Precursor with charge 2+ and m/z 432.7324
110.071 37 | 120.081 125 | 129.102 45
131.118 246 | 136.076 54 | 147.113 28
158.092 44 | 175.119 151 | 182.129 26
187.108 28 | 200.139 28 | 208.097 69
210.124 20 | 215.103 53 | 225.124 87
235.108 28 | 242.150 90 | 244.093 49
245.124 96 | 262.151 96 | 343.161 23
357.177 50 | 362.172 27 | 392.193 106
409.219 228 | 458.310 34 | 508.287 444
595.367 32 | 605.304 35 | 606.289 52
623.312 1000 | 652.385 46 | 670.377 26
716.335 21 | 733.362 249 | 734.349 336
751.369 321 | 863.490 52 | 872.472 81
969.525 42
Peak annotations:
| m/z | ion |
|---|---|
| 120.081 | immonium F |
| 158.092 | y1-NH3 |
| 175.119 | y1 |
| 187.108 | internal-DV-CO |
| 215.103 | internal-DV |
| 225.124 | b2-NH3 |
| 235.108 | internal-FS |
| 242.150 | b2 |
| 244.093 | internal-QD |
| 245.124 | y2-NH3 |
| 262.151 | y2 |
| 343.161 | internal-QDV |
| 357.177 | b3 |
| 362.172 | internal-DVF |
| 392.193 | y3-NH3 |
| 409.219 | y3 |
| 508.287 | y4 |
| 605.304 | y5-H2O |
| 606.289 | y5-NH3 |
| 623.312 | y5 |
| 733.362 | y6-H2O |
| 734.349 | y6-NH3 |
| 751.369 | y6 |
Peptide matches: {"LQDVFSR": "confident"}
Calculated monoisotopic mass: 863.4501 Da
Mass error: +0.2 ppm
Explained intensity: 81%
Precursor neutral mass: 863.450 Da
Order taken from the database: none

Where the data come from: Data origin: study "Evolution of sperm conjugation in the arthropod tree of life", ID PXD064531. Sample conditions: organism: Cuerna striata; material: spermatostyles (pooled from several males); extract: SDS-PAGE gel slice, in-gel tryptic digest; fraction: gel slice 3. The protein sample was treated with trypsin for digestion. The instrument in this experiment was Orbitrap Fusion Lumos.